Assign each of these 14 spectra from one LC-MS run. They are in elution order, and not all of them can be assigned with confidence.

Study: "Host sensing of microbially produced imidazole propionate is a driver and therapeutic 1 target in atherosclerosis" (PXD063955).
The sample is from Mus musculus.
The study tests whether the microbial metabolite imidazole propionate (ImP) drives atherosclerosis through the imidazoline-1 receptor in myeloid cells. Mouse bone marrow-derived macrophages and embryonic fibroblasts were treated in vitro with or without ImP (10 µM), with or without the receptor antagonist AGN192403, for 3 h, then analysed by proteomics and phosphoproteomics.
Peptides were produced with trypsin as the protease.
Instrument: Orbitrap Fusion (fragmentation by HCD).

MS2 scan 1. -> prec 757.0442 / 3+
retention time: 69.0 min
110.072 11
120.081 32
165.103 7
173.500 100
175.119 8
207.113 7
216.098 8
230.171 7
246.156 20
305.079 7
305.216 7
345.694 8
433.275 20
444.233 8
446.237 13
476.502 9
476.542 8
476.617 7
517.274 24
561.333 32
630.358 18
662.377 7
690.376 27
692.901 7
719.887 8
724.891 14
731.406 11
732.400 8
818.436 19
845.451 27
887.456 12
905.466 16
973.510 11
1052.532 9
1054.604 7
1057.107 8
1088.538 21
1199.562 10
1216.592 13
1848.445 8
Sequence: (tmtpro)-QQEQSFQDQNTLAAEAR isolated at M+1
Probability: 0.99
Also possible: none in contention
Observed mass: 2268.111 Da (M+1 peak)
Ion assignments:
120.08 → immonium F
175.12 → y1
216.10 → QS internal
246.16 → y2
305.22 → cleaved tag
433.28 → b1
446.24 → y4
517.27 → y5
561.33 → b2
630.36 → y6
662.38 → a3
690.38 → b3
731.41 → y7
818.44 → b4
845.45 → y8
887.46 → b5-H2O
905.47 → b5
973.51 → y9
1052.53 → b6
1088.54 → y10
1199.56 → y11-NH3
1216.59 → y11

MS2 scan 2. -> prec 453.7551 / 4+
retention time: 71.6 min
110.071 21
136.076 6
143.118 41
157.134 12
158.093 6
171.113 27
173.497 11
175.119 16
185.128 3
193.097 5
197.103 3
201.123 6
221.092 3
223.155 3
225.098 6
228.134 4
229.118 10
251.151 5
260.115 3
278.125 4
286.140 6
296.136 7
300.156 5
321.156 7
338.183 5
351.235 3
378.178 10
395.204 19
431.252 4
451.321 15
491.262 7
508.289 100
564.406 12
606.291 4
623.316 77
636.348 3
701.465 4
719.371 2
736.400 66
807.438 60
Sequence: LASHLNLAMC(cam)HLK(tmtpro)
Probability: 0.90
Also possible: none in contention
Observed mass: 1810.991 Da
Ion assignments:
110.07 → immonium H
157.13 → a2
185.13 → b2
351.24 → y3++
431.25 → y4++
451.32 → y1
564.41 → y2
636.35 → b6
701.47 → y3

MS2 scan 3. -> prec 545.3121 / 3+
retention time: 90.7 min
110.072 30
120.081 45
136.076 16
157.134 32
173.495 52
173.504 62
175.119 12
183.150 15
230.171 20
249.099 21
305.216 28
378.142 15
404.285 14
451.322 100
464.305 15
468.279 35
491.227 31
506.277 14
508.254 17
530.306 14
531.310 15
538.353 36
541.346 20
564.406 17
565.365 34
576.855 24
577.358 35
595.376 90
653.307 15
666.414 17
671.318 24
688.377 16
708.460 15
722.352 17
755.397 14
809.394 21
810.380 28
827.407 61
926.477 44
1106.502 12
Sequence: QHELYVGVLGSK(tmtpro)
Probability: 0.99
Also possible: none in contention
Observed mass: 1632.914 Da
Ion assignments:
110.07 → immonium H
136.08 → immonium Y
249.10 → b2-NH3
305.22 → cleaved tag
378.14 → b3-NH3
451.32 → y1
491.23 → b4-NH3
508.25 → b4
538.35 → y2
595.38 → y3
653.31 → b5-H2O
671.32 → b5
708.46 → y4
809.39 → b7-H2O
810.38 → b7-NH3
827.41 → b7
926.48 → b8

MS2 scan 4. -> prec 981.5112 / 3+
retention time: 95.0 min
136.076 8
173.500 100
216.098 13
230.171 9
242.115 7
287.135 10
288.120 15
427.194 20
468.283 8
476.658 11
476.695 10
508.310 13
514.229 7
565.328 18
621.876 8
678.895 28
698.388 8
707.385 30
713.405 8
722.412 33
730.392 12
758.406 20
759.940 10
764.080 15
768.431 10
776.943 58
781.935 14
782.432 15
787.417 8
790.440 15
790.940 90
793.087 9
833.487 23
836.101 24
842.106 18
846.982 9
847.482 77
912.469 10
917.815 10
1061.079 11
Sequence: (tmtpro)-YK(tmtpro)DNLNSHLPSNQSTSELNTA isolated at M+1
Probability: 0.85
Also possible: none in contention
Observed mass: 2941.512 Da (M+1 peak)
Ion assignments:
136.08 → immonium Y
216.10 → QS internal
287.14 → y3-H2O
288.12 → y3-NH3
427.19 → PSNQ internal
468.28 → b1
508.31 → b3++
514.23 → PSNQS internal
565.33 → b4++
621.88 → b5++
678.90 → b6++
713.41 → b7-H2O++
722.41 → b7++
781.94 → b8-H2O++
782.43 → b8-NH3++
790.94 → b8++
847.48 → b9++

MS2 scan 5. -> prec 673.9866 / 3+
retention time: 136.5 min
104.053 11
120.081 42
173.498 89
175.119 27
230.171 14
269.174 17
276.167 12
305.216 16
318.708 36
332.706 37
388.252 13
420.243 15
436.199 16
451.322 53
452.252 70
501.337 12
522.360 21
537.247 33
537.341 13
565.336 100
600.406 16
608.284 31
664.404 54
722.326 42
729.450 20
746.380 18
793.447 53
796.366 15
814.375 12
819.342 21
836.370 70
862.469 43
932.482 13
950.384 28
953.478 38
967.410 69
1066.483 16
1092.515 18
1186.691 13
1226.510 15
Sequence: (tmtpro)-M(ox)IVEC(cam)VMNNATC(cam)TR isolated at M+1
Probability: 0.99
Also possible: none in contention
Observed mass: 2018.938 Da (M+1 peak)
Ion assignments:
104.05 → immonium M
175.12 → y1
276.17 → y2
305.22 → cleaved tag
436.20 → y3
452.25 → b1
501.34 → b2-CH4SO
537.25 → y4
537.34 → a2
565.34 → b2
600.41 → b3-CH4SO
608.28 → y5
664.40 → b3
722.33 → y6
729.45 → b4-CH4SO
793.45 → b4
819.34 → y7-NH3
836.37 → y7
950.38 → y8-NH3
953.48 → b5
967.41 → y8
1066.48 → y9
1226.51 → y10

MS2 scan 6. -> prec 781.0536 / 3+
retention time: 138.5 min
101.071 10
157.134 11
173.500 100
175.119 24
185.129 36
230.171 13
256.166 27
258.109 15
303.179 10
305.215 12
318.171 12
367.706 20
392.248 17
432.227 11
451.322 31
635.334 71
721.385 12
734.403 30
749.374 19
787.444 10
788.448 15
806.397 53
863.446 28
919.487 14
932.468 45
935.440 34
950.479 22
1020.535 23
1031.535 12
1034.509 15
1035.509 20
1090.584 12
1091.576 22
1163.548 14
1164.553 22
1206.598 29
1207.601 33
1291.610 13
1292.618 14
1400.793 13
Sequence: (tmtpro)-SQDVESVQEVEGPYWQR isolated at M+1
Probability: 0.99
Also possible: none in contention
Observed mass: 2340.139 Da (M+1 peak)
Ion assignments:
101.07 → immonium Q
175.12 → y1
258.11 → QE internal
303.18 → y2
305.22 → cleaved tag
392.25 → b1
635.33 → b3
734.40 → b4
749.37 → y5
806.40 → y6
863.45 → b5
932.47 → b6-H2O
935.44 → y7
950.48 → b6
1031.54 → b7-H2O
1034.51 → y8
1035.51 → y8 13C
1163.55 → y9
1164.55 → y9 13C
1291.61 → y10
1292.62 → y10 13C

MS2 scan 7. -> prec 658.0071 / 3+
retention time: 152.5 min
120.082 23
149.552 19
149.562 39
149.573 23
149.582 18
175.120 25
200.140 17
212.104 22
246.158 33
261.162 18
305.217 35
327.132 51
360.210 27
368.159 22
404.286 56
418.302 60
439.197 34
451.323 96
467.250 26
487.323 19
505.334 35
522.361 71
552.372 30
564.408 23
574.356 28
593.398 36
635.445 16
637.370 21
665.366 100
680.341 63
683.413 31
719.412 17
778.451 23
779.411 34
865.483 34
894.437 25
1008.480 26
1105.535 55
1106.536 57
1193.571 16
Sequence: (tmtpro)-VTC(cam)ISPNDVSFAEAR isolated at M+2
Probability: 0.99
Also possible: none in contention
Observed mass: 1970.999 Da (M+2 peak)
Ion assignments:
120.08 → immonium F
175.12 → y1
212.10 → PN internal
246.16 → y2
305.22 → cleaved tag
327.13 → PND internal
404.29 → b1
487.32 → b2-H2O
505.33 → b2
637.37 → a3
665.37 → b3
680.34 → y6
778.45 → b4
779.41 → y7
865.48 → b5
894.44 → y8
1008.48 → y9
1105.54 → y10
1106.54 → y10 13C

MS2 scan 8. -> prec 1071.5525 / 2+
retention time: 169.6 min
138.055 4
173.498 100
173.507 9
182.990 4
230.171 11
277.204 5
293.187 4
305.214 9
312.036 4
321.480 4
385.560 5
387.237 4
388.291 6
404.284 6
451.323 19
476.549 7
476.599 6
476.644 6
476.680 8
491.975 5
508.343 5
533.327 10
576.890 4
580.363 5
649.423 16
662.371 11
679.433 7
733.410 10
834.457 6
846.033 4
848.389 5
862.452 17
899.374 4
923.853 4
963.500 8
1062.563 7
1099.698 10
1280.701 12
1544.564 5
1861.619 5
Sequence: (tmtpro)-DLTEALDEDADPTK(tmtpro) isolated at M+1
Probability: 0.65
Also possible: none in contention
Observed mass: 2141.090 Da (M+1 peak)
Ion assignments:
305.21 → cleaved tag
451.32 → y1
533.33 → b2
649.42 → y3
834.46 → b5
1062.56 → b7

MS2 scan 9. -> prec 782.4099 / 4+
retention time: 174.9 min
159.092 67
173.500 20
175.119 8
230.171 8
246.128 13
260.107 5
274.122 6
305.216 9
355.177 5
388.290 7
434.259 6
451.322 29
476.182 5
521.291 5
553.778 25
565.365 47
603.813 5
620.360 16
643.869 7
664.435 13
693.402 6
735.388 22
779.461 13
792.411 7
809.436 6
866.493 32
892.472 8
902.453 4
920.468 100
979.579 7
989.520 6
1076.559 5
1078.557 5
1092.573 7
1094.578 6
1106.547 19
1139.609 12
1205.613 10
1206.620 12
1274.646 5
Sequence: (tmtpro)-LLPSSGPC(cam)VAEVSTAEEPSPPSTPTRR
Probability: 0.50
Also possible: (tmtpro)-ATNGSGQATSTAELLVTAETAPPNFSQR isolated at M+3, probability 0.10
More than one sequence is compatible with the scan.
Observed mass: 3125.610 Da
Ion assignments for the leading candidate:
175.12 → y1
305.22 → cleaved tag
603.81 → y11-H2O++
1078.56 → y10-NH3
1206.62 → y11-H2O

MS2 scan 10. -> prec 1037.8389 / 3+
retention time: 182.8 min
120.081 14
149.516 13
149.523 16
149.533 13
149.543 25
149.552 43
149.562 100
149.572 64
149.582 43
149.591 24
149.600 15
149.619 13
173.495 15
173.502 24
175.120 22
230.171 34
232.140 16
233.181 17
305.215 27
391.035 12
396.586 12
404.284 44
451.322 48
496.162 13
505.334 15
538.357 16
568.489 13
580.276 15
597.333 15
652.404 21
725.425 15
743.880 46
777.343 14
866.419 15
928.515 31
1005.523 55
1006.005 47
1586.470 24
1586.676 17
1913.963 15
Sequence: (tmtpro)-VTFFEPSPGDEN(deam)GTSNK(tmtpro)DEEFR
Probability: 0.80
Also possible: none in contention
Observed mass: 3110.495 Da
Ion assignments:
120.08 → immonium F
175.12 → y1
305.22 → cleaved tag
404.28 → b1
505.33 → b2
580.28 → y4
652.40 → b3
743.88 → y10++
928.52 → b5

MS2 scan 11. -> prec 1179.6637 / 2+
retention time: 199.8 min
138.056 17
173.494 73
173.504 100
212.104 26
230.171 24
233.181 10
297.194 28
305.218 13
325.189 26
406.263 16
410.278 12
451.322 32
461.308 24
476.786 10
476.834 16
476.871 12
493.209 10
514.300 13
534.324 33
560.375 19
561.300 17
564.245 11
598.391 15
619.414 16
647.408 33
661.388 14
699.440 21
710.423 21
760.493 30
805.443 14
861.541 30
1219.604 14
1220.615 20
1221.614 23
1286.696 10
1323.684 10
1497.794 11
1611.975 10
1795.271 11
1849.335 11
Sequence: (tmtpro)-TQILTPNTQ(deam)DELTFK(tmtpro)
Probability: 0.45
Also possible: (tmtpro)-TQILTPNTQDELTFK(tmtpro) isolated at M+1, probability 0.35; (tmtpro)-TQILTPN(deam)TQDELTFK(tmtpro), probability 0.05
The 1 Da shift has two readings: isotope or deamidation.
Observed mass: 2357.313 Da
Ion assignments for the leading candidate:
305.22 → cleaved tag
406.26 → b1
451.32 → y1
534.32 → b2
598.39 → y2
619.41 → a3
647.41 → b3
699.44 → y3
760.49 → b4
861.54 → b5
1286.70 → y8
1497.79 → y10

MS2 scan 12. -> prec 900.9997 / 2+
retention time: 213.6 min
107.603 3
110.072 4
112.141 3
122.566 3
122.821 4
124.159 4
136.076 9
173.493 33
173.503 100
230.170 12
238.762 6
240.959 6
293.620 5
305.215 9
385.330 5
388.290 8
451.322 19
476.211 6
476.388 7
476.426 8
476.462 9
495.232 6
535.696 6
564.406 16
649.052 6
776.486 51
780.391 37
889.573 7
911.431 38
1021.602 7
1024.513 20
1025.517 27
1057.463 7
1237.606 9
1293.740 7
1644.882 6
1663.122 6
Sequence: (tmtpro)-C(cam)SLDMIPDLK(tmtpro) isolated at M+1
Probability: 0.99
Also possible: none in contention
Observed mass: 1799.985 Da (M+1 peak)
Ion assignments:
305.22 → cleaved tag
451.32 → y1
564.41 → y2
776.49 → y4
780.39 → b4
889.57 → y5
911.43 → b5
1024.51 → b6
1025.52 → b6 13C

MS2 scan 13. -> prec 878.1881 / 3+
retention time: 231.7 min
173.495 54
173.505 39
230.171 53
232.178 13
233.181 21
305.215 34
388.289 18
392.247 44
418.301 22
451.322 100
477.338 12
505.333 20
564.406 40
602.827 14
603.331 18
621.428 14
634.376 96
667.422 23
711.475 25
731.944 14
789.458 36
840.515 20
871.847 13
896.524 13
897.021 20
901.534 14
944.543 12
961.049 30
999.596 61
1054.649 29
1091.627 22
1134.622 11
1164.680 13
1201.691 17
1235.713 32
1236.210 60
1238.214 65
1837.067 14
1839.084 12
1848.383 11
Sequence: (tmtpro)-SIEPGLK(tmtpro)EDTLEFLK(tmtpro) isolated at M+1
Probability: 0.99
Also possible: none in contention
Observed mass: 2631.542 Da (M+1 peak)
Ion assignments:
305.22 → cleaved tag
392.25 → b1
451.32 → y1
477.34 → a2
505.33 → b2
564.41 → y2
634.38 → b3
667.42 → b7++
711.48 → y3
731.94 → b8++
789.46 → b9++
840.52 → y4
871.85 → precursor-H2O+++
896.52 → b11++
897.02 → b11++ 13C
901.53 → b6
944.54 → PGLK(tmtpro)ED internal
961.05 → b12++
999.60 → y12++
1054.65 → y6

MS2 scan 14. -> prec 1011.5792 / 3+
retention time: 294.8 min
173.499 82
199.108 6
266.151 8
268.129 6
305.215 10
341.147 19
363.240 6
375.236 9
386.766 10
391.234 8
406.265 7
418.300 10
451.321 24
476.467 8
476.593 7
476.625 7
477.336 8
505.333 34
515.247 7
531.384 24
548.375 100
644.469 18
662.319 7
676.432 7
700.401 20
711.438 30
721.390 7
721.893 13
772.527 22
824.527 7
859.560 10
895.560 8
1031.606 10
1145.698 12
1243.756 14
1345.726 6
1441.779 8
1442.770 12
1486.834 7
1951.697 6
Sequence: (tmtpro)-LIIQSN(deam)GLVTTTPTSTQFLYPK(tmtpro) isolated at M+1
Probability: 0.90
Also possible: none in contention
Observed mass: 3031.716 Da (M+1 peak)
Ion assignments:
199.11 → TP internal
305.22 → cleaved tag
418.30 → b1
451.32 → y1
515.25 → PTSTQ internal
531.38 → b2
548.38 → y2
644.47 → b3
662.32 → PTSTQF internal
711.44 → y3
772.53 → b4
824.53 → y4
859.56 → b5
1031.61 → b7
1243.76 → b9